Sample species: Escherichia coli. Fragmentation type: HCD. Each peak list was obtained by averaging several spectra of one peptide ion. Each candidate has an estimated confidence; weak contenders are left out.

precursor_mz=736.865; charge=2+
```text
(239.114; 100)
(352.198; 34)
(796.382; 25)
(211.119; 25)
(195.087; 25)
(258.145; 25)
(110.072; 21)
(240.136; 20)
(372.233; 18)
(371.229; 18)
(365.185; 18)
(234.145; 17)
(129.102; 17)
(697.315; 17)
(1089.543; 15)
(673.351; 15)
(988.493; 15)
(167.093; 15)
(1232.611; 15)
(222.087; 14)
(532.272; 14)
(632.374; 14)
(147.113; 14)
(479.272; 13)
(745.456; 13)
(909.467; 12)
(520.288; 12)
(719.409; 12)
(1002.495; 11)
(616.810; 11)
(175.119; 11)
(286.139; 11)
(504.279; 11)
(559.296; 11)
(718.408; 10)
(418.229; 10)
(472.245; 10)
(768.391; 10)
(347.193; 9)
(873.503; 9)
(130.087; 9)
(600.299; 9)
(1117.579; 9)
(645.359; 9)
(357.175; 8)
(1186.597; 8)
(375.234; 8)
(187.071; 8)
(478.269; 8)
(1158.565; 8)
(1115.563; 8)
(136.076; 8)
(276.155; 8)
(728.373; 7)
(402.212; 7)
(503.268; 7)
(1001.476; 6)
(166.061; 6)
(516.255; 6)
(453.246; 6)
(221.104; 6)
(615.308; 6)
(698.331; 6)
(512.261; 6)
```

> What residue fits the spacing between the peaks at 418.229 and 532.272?
Gap: 114.043 | Match: asparagine (N) | Residue mass: 114.043

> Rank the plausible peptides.
THLTEDVI(+31.99)NAAEK
Estimated confidence: high, 99%
Other candidates: nothing close

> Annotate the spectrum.
b2 (239.11); b3 (352.20); b7 (796.38); a2 (211.12); y2-18 (258.15); Imm-H (110.07); y1-18 (129.10); b6 (697.32); y5 (532.27); y1 (147.11); y4 (418.23); a7 (768.39); y3 (347.19); y1-17 (130.09); y2 (276.16); b4 (453.25); b2-18 (221.10)

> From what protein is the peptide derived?
D-3-phosphoglycerate dehydrogenase (serA, P0A9T0), residues 63 to 75.

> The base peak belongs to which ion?
What appears at m/z 239.114 is b2, namely the first 2 residues (TH), charge 1+.

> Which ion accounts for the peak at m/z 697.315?
The annotation at m/z 697.315 is b6, which stands for the first 6 residues (THLTED), charge 1+.